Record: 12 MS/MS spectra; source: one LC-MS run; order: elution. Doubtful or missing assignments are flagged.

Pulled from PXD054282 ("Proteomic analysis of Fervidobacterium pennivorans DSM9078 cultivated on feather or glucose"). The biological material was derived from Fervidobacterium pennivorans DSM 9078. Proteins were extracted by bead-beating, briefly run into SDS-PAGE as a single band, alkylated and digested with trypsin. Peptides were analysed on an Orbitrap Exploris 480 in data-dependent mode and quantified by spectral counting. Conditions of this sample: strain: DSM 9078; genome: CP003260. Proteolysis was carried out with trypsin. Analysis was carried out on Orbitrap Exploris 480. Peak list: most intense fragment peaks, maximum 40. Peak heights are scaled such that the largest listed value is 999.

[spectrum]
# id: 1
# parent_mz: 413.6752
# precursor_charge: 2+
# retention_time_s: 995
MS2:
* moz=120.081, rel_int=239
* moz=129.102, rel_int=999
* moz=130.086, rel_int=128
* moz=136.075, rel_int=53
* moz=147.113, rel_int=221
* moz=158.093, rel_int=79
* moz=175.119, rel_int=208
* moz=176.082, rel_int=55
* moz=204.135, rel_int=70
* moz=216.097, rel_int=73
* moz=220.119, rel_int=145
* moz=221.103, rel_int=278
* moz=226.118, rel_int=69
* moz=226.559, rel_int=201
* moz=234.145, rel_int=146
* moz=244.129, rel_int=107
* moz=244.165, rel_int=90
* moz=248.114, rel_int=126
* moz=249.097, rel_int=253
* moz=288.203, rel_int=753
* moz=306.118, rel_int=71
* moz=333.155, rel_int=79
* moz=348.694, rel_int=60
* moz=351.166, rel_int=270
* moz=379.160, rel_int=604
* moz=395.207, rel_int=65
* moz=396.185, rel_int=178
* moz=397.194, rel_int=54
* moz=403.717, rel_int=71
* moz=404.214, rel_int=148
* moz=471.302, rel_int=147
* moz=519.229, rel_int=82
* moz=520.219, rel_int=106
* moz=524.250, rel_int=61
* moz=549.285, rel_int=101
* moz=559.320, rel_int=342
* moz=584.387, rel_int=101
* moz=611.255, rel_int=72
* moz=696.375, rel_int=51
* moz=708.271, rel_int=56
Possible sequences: unidentified
Observed mass: 825.336 Da

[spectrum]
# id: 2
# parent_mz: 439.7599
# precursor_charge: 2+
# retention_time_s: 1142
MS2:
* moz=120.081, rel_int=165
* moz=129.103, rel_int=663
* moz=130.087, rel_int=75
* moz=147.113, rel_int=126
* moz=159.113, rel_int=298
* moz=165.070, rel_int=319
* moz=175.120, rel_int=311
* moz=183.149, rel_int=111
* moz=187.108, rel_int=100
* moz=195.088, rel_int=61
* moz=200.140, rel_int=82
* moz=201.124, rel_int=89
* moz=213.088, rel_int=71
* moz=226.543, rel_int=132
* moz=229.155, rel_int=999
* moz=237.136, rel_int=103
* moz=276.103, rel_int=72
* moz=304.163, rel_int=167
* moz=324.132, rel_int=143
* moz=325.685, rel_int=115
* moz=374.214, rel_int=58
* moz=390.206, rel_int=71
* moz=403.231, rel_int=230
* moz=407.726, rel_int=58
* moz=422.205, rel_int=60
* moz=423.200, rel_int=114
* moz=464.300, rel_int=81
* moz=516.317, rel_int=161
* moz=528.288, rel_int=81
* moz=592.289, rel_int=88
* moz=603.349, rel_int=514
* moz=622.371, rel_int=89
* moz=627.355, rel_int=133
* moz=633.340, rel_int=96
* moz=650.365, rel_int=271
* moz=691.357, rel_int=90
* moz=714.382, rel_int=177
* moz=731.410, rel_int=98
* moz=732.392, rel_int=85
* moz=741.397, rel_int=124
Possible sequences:
- KVVHGEPL | very low
Observed mass: 877.505 Da
Peaks accounted for: 229.155 y2, 650.365 b6, 324.132 int HGE, 325.685 b6(2+), 423.200 int VHGE, 633.340 b6-NH3, 622.371 a6, 464.300 b4, 374.214 b7(2+)

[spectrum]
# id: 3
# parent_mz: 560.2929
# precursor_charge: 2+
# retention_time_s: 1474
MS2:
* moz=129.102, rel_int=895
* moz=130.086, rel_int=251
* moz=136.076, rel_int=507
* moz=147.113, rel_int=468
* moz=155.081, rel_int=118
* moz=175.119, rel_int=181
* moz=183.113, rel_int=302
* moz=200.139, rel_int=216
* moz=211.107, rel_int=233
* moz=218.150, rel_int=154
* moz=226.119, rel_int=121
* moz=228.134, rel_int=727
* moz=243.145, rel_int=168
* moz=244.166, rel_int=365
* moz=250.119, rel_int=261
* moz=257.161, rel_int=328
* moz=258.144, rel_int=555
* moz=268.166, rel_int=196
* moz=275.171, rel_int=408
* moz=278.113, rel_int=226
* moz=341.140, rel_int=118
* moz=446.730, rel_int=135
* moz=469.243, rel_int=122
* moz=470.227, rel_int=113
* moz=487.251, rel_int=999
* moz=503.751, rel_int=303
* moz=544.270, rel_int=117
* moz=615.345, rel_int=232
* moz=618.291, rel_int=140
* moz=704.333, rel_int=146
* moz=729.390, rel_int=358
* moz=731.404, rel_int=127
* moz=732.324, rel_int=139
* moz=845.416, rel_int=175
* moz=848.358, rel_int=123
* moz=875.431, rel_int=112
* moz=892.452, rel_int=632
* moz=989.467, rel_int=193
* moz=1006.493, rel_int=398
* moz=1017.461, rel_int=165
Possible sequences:
- INYNKPDQK | high
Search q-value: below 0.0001
Observed mass: 1118.571 Da
Peptide ends: one end was not made by the enzyme
Residues whose order the peaks leave open: P6-D7
Peaks accounted for: 487.251 y4, 129.102 y1-H2O, 228.134 b2, 892.452 y7, 258.144 y2-NH3, 136.076 immonium Y, 147.113 y1, 275.171 y2, 1006.493 y8, 729.390 y6, 257.161 y2-H2O, 503.751 y8(2+), 250.119 int NY-CO, 130.086 y1-NH3, 211.107 b2-NH3, 615.345 y5, 278.113 int NY, 200.139 a2, 989.467 y8-NH3, 845.416 b7, 243.145 int NK, 446.730 y7(2+), 469.243 y4-H2O, 470.227 y4-NH3, 875.431 y7-NH3

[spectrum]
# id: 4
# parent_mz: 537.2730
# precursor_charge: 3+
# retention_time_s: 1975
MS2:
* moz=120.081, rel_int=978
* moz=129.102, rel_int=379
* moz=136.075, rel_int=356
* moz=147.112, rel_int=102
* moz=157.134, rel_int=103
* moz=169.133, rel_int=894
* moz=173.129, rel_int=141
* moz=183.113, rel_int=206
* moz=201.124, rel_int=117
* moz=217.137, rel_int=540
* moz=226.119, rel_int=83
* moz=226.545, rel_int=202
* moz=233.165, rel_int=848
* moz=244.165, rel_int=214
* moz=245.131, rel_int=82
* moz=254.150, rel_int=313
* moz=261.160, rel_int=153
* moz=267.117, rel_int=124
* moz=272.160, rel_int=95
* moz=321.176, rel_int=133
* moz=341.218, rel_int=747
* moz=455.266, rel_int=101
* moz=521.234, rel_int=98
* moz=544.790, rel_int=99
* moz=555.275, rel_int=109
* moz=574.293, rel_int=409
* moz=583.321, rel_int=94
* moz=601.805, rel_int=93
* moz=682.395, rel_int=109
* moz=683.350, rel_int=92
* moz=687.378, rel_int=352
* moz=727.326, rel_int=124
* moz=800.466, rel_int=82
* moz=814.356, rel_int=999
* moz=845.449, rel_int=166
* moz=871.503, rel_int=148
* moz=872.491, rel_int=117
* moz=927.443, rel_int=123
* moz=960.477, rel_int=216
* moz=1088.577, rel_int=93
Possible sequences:
- LMYNKDYVQNPPK | high
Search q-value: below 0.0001
Observed mass: 1608.797 Da
Peptide ends: one end was not made by the enzyme
Residues whose order the peaks leave open: L1-M2
Peaks accounted for: 341.218 y3, 217.137 a2, 129.102 y1-H2O, 136.075 immonium Y, 960.477 y8, 244.165 y2, 845.449 y7, 682.395 y6, 147.112 y1, 455.266 y4, 544.790 y9(2+), 521.234 int YNKD, 583.321 y5, 1088.577 y9, 601.805 y10(2+), 683.350 y11(2+), 245.131 b2

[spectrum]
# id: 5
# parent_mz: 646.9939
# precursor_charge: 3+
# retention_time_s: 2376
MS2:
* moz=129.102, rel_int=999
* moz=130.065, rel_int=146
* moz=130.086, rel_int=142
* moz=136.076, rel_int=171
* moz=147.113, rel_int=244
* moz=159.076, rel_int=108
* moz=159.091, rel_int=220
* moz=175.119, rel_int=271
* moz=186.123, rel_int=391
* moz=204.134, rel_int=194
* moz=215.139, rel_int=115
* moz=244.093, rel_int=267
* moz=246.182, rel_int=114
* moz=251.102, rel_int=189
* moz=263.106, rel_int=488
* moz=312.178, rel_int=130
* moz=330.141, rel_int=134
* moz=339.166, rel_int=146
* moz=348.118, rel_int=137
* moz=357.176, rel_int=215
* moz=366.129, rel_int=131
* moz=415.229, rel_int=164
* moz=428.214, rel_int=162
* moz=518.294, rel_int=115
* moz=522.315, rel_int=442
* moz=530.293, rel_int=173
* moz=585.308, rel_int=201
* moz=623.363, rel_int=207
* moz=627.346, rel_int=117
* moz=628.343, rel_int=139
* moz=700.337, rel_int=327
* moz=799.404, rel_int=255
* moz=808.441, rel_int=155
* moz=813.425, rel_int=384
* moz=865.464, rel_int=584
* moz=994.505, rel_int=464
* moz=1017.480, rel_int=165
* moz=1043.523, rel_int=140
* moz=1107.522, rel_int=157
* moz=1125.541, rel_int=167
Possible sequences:
- GTGKVSPWMEGGQTPLHR selected as M+1 | high
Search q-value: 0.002
Observed mass: 1937.960 Da (M+1 peak)
Residues whose order the peaks leave open: G1-T2, G3-S6, G12-Q13, P15-L16
Peaks accounted for: 865.464 y8, 994.505 y9, 522.315 y4, 813.425 b8, 175.119 y1, 244.093 int EGG, 159.091 immonium W, 623.363 y5, 530.293 b6, 1125.541 y10, 808.441 y7, 312.178 y2, 627.346 b7, 159.076 b2

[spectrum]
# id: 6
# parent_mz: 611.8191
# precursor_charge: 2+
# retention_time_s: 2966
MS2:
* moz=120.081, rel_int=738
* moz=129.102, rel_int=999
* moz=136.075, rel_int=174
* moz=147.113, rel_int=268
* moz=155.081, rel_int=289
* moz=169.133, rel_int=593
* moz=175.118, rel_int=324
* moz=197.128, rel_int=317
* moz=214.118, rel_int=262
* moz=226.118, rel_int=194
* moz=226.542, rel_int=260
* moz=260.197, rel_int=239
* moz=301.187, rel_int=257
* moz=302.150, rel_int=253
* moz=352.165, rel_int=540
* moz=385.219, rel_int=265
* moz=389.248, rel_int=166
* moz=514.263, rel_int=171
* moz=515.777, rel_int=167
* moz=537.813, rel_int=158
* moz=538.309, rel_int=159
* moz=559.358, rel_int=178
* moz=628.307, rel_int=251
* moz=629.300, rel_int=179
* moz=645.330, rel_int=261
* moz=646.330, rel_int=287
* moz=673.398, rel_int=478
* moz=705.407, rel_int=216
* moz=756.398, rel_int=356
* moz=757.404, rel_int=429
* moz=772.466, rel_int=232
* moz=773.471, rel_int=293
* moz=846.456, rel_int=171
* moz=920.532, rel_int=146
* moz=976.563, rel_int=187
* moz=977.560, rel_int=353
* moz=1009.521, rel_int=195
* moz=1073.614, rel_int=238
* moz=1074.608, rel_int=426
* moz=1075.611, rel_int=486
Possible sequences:
- VNYNLETIEK | medium
Observed mass: 1221.624 Da
Peaks accounted for: 129.102 y1-H2O, 147.113 y1, 214.118 b2, 1009.521 y8, 136.075 immonium Y, 846.456 y7

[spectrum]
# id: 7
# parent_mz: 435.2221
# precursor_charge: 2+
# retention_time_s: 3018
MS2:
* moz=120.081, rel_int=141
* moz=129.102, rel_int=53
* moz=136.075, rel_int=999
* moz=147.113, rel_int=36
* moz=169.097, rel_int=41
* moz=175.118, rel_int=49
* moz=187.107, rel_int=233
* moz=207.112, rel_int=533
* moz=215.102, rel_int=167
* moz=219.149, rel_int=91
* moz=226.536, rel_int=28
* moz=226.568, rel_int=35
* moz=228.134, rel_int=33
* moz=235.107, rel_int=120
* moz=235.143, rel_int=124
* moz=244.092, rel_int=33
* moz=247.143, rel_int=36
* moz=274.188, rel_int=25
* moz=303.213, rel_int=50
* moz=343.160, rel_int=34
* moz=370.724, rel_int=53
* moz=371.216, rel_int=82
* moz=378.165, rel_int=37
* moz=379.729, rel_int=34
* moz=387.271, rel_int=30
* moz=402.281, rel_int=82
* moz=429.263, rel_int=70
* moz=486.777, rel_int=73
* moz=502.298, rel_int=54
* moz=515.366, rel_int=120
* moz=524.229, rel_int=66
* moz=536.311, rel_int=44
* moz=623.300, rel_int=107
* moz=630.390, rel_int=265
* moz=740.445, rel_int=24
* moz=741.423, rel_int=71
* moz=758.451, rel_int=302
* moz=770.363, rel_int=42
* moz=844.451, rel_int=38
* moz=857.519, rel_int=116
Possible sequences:
- VFVSMMR | medium
Observed mass: 868.430 Da
Peaks accounted for: 120.081 immonium F, 623.300 y5, 219.149 a2, 524.229 y4, 175.118 y1, 770.363 y6, 247.143 b2

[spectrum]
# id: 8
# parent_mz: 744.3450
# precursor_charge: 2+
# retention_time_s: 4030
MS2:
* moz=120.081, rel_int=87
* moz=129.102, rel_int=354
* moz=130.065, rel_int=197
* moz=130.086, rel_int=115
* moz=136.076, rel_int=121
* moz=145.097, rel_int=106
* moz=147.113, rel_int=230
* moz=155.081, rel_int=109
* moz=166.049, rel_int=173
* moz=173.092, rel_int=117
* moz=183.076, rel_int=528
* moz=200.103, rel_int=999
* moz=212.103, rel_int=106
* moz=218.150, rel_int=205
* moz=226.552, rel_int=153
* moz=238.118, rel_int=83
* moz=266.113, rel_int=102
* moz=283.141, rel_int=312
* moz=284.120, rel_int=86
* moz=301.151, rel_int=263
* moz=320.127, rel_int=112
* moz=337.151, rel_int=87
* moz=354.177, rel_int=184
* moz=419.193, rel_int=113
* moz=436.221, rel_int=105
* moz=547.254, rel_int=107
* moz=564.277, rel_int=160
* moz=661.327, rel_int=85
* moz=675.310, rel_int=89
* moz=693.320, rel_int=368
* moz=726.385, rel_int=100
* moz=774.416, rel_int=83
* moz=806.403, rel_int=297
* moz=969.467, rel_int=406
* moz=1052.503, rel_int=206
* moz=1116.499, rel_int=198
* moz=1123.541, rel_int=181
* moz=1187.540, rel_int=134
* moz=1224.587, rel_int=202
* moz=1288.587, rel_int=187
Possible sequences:
- AQTAM(+15.99)YIEQW(+31.99)AK | fairly high
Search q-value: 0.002
Observed mass: 1486.675 Da
Residues whose order the peaks leave open: A1-Q2
Peaks accounted for: 200.103 b2, 183.076 b2-NH3, 969.467 y7, 693.320 y5, 129.102 y1-H2O, 283.141 b3-H2O, 806.403 y6, 301.151 b3, 147.113 y1, 1052.503 y8-CH4SO, 218.150 y2, 1224.587 y10-CH4SO, 1116.499 y8, 1288.587 y10, 354.177 b4-H2O, 1123.541 y9-CH4SO, 564.277 y4, 1187.540 y9, 136.076 immonium Y, 173.092 int TA, 130.086 y1-NH3, 419.193 y3-NH3, 320.127 int TAM(+15.99), 155.081 int TA-H2O, 547.254 y4-NH3, 145.097 int TA-CO, 436.221 y3, 675.310 y5-H2O

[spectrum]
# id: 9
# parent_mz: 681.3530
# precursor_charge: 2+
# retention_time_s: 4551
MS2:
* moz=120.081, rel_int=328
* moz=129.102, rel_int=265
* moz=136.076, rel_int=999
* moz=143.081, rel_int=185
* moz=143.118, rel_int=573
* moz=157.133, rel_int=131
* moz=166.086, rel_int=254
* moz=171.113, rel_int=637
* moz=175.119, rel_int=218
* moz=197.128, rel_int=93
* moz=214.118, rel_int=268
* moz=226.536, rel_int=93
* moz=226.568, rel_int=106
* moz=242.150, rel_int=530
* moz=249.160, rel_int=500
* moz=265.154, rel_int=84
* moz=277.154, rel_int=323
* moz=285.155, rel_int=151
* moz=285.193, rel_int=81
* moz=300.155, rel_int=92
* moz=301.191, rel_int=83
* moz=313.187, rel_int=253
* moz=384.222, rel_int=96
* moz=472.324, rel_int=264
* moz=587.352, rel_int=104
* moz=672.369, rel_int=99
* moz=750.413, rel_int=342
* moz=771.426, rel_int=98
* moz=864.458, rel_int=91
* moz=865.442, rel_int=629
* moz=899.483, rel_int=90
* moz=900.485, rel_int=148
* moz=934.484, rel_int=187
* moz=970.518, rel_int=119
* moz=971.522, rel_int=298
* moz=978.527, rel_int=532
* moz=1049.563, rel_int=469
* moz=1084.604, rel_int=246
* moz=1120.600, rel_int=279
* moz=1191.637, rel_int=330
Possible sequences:
- IKTEAEVYYVF | medium
Observed mass: 1360.691 Da
Peaks accounted for: 136.076 immonium Y, 120.081 immonium F, 166.086 y1, 934.484 b8, 672.369 b6, 771.426 b7, 265.154 y2

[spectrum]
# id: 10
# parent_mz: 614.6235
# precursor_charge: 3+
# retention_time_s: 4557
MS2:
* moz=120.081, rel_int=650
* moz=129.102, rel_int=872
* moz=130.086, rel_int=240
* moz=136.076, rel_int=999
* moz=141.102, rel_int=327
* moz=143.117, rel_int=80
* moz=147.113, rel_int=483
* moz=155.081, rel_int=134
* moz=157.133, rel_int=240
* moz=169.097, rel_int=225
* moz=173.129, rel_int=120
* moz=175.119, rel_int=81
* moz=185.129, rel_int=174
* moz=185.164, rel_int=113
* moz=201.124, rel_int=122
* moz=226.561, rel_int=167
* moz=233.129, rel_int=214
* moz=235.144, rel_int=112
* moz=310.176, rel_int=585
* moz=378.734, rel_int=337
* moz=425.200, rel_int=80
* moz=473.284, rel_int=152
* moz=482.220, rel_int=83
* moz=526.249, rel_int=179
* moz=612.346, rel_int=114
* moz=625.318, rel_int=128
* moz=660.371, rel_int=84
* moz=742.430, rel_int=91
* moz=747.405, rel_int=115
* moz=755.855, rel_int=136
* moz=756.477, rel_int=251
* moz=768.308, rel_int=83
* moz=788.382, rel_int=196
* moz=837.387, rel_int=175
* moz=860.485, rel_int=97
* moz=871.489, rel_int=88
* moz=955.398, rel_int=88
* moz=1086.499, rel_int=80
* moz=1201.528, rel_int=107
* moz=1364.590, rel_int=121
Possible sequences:
- APYDGAGSLTVYVTDYK and a sodium ion in place of a proton (+21.982 Da), position not fixed by the fragments | fairly high
Observed mass: 1840.849 Da
Peaks accounted for: 136.076 immonium Y, 129.102 y1-H2O, 310.176 y2, 147.113 y1, 141.102 a2, 130.086 y1-NH3, 169.097 b2, 788.382 y6, 526.249 y4, 837.387 y15(2+), 755.855 y14(2+), 625.318 y5, 201.124 int SL, 173.129 int SL-CO, 425.200 y3

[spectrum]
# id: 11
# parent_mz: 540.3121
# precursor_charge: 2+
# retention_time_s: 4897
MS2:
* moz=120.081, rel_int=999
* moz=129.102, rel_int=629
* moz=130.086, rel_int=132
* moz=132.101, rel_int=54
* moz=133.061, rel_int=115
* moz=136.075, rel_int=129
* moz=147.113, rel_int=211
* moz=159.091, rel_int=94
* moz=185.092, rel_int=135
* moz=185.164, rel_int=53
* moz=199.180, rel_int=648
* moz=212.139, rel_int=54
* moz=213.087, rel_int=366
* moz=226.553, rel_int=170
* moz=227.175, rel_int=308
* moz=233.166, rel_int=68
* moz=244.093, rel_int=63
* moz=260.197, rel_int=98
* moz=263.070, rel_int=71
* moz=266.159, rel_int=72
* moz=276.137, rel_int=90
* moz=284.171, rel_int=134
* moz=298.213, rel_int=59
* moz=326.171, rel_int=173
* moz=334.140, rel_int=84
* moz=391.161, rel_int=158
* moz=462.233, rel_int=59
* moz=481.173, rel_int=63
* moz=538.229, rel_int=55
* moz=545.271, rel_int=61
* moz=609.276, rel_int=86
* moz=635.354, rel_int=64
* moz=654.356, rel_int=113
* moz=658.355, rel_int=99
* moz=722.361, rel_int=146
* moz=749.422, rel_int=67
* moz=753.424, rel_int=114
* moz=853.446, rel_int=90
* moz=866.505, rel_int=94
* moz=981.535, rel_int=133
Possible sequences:
- LLAFDM(+15.99)KIL | low
Observed mass: 1078.610 Da
Peaks accounted for: 120.081 immonium F, 199.180 a2, 227.175 b2, 391.161 int DM(+15.99)K, 853.446 y7, 334.140 int AFD, 635.354 y5, 481.173 int AFDM(+15.99), 298.213 b3, 538.229 int FDM(+15.99)K, 132.101 y1

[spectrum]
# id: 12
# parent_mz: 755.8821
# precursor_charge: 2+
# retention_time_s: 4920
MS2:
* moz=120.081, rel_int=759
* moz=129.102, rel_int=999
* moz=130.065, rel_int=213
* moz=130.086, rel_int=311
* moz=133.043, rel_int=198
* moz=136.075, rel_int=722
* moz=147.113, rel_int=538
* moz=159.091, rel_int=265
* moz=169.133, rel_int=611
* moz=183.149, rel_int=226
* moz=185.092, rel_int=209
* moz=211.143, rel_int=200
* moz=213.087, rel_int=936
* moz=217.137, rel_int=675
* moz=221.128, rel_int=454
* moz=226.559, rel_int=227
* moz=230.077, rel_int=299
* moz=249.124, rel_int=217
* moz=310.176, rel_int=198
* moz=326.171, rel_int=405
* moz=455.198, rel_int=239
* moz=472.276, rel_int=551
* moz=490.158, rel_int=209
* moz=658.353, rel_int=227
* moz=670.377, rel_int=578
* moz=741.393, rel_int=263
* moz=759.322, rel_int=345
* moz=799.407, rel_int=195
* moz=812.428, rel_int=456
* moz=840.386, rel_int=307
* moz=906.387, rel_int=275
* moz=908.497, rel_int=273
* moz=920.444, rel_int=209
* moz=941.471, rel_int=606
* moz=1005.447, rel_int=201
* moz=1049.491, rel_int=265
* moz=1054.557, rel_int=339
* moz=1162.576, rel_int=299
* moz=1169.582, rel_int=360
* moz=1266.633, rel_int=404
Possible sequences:
- IMPDIEAGNIFYK | high
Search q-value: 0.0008
Observed mass: 1509.750 Da
Peptide ends: one end was not made by the enzyme
Residues whose order the peaks leave open: I1-M2, G8-F11
Peaks accounted for: 129.102 y1-H2O, 120.081 immonium F, 136.075 immonium Y, 217.137 a2, 941.471 y8, 147.113 y1, 812.428 y7, 326.171 int PDI, 1266.633 y11, 1169.582 y10, 1054.557 y9, 130.086 y1-NH3, 741.393 y6, 310.176 y2